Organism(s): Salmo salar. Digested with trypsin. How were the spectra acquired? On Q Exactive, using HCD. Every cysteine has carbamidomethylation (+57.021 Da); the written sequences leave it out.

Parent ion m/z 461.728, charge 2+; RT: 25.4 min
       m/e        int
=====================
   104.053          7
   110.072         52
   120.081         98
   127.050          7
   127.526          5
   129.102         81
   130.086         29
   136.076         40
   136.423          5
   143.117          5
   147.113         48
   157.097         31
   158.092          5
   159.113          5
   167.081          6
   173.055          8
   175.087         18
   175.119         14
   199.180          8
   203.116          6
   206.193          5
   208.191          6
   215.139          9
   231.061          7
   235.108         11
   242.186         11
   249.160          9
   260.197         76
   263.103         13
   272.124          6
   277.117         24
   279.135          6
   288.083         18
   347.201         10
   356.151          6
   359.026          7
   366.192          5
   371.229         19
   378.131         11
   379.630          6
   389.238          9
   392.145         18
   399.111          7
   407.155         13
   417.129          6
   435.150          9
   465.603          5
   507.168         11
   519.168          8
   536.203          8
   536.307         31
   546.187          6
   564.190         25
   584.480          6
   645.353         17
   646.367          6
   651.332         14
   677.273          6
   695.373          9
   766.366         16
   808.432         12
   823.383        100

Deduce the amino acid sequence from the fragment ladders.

The precursor is at m/z 461.728, its charge is 2+, and its neutral mass is 921.441 Da.

y ladder as read from the C-terminus, with water plus a proton (19.018) as the base:
y1 147.113: +128.095 = K
y2 260.197: +113.084 = L/I
y3 389.238: +129.041 = E
y4 536.307: +147.069 = F
y5 651.332: +115.025 = D
y6 766.366: +115.034 = D
y7 823.383: +57.017 = G
From: last y ion; to: whole peptide (MH+); difference: 99.07 = V

Beginning at a proton (1.007), read the b ions from the N-terminus:
b(n) 157.097: +156.090 = tentatively R, or G + V, order unknown
b(n) 272.124: +115.027 = D

The match is VGDDFELK (calculated mass 921.444 Da). Caveat: nothing in these steps tells L from I.

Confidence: 0.99
Peak annotations: imm. F at 120.081, a2 at 129.102, y1-NH3 at 130.086, y1 at 147.113, b2 at 157.097, GD internal at 173.055, DD internal at 231.061, DF-CO internal at 235.108, y2-H2O at 242.186, y2 at 260.197, DF internal at 263.103, b3 at 272.124, FE internal at 277.117, GDD internal at 288.083, y3-H2O at 371.229, DDF internal at 378.131, y3 at 389.238, DFE internal at 392.145, GDDF internal at 435.150, DDFE internal at 507.168, y4 at 536.307, y5 at 651.332, y6 at 766.366, y7 at 823.383